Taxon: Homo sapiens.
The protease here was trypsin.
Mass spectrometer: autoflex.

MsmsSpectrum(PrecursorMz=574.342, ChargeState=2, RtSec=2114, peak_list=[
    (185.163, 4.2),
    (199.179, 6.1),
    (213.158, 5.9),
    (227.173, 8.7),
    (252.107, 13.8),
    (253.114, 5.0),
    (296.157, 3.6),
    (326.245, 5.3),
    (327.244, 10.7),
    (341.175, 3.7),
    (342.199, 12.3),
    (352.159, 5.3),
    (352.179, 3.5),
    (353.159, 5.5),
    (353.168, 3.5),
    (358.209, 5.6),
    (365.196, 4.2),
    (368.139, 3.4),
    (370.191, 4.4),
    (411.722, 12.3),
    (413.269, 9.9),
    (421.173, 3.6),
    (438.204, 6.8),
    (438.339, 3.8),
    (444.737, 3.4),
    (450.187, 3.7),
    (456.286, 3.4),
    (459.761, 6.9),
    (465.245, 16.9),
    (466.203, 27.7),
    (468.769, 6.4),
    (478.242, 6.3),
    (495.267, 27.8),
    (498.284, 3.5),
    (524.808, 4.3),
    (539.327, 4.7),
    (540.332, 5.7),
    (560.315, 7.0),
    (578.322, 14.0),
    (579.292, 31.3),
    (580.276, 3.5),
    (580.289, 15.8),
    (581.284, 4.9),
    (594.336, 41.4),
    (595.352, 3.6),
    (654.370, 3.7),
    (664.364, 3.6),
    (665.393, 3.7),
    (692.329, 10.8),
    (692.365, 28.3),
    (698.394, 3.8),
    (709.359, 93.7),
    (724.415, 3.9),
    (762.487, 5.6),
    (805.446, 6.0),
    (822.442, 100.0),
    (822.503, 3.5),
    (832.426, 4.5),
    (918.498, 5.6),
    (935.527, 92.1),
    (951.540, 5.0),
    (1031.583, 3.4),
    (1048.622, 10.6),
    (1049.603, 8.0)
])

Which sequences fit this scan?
{"VLLIDVHNPK": 0.99}

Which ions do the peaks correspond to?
{"822.442": "y7", "709.359": "y6", "935.527": "y8", "594.336": "y5", "495.267": "y4", "466.203": "int(DVHN)", "465.245": "int(IDVH)", "252.107": "int(HN)", "342.199": "int(LID)", "411.722": "y7^2+", "692.329": "y6-NH3", "1048.622": "y9", "227.173": "int(LL)", "459.761": "y8-NH3^2+", "478.242": "y4-NH3", "199.179": "int(LL-CO)", "213.158": "b2", "358.209": "y3", "918.498": "y8-NH3", "326.245": "b3", "352.159": "int(DVH)", "524.808": "y9^2+", "185.163": "a2", "341.175": "y3-NH3", "1031.583": "y9-NH3"}

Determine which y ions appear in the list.
y3, y4, y5, y6, y7, y8 and y9.